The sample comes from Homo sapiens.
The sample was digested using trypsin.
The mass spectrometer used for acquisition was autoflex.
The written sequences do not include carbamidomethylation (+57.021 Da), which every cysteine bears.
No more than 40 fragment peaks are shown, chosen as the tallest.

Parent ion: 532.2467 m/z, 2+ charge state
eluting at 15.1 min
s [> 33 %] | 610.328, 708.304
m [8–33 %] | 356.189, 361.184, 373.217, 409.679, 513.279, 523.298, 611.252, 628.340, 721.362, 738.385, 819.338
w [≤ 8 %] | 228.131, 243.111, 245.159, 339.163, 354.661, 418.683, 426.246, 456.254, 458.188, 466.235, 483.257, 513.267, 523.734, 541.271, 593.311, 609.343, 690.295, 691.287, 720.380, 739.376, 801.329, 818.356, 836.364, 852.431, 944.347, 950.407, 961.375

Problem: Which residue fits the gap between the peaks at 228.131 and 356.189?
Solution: The gap amounts to 128.058; the matching residue is glutamine (Q) at residue mass 128.059.

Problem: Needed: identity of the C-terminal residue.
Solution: Arginine, R.

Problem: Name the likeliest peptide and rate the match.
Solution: {"LNQPGT(ph)PTR": "99%"}

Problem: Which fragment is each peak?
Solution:
y(6) 708.304
y(6)-H3PO4 610.328
y(3) 373.217
y(7)-NH3 819.338
b(3) 356.189
y(7)-H2O(2+) 409.679
y(5) 611.252
y(7)-H3PO4 738.385
y(5)-H3PO4 513.279
b(3)-NH3 339.163
b(2) 228.131
b(6)-H3PO4 593.311
y(7) 836.364
y(8) 950.407
y(4)-H3PO4 456.254
y(7)-H2O 818.356
y(8)-H3PO4 852.431
y(7)(2+) 418.683
y(6)-H2O 690.295
b(6) 691.287
prec-H3PO4(2+) 483.257
y(6)(2+) 354.661
prec-NH3(2+) 523.734